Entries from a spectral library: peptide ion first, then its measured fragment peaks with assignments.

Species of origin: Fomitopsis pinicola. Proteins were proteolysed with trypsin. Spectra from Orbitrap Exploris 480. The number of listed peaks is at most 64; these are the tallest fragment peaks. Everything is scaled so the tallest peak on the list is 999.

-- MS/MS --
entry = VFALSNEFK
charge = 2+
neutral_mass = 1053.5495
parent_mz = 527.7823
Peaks
(120.081;999) = immonium F,
(129.102;158) = y1-H2O,
(133.043;65),
(136.064;86),
(136.075;398),
(140.905;54),
(147.113;114) = y1,
(175.120;115),
(207.113;97),
(219.113;55) = FA internal,
(219.123;70),
(219.149;616) = a2,
(226.542;647),
(244.091;69) = NE internal,
(247.144;261) = b2,
(249.160;202),
(294.182;161) = y2,
(314.926;61),
(318.180;91) = b3,
(335.815;71),
(343.024;59),
(359.205;56),
(624.300;195) = y5,
(737.381;182) = y6,
(738.401;75),
(779.389;366),
(808.422;385) = y7,
(955.485;129) = y8
Chance of being right: 99%

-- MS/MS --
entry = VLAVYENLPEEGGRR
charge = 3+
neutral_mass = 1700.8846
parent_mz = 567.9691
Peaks
(126.617;49),
(129.102;295),
(136.076;579) = immonium Y,
(147.113;73),
(149.045;58),
(175.119;119) = y1,
(185.164;277) = a2,
(201.124;57),
(205.041;73),
(213.161;180) = b2,
(226.531;451),
(226.563;999),
(284.196;148) = b3,
(329.167;74),
(400.706;73) = y7++,
(445.259;97) = y4,
(457.179;94),
(570.271;137) = y10-NH3++,
(609.790;57),
(644.303;78),
(657.335;169),
(660.321;217) = y11++,
(699.309;109),
(709.859;166) = y12++,
(710.352;82),
(720.384;117),
(745.371;409) = y13++,
(782.375;63) = y7-H2O,
(783.380;106) = y7-NH3,
(800.394;64) = y7,
(801.917;104) = y14++,
(881.438;99)
Chance of being right: 99%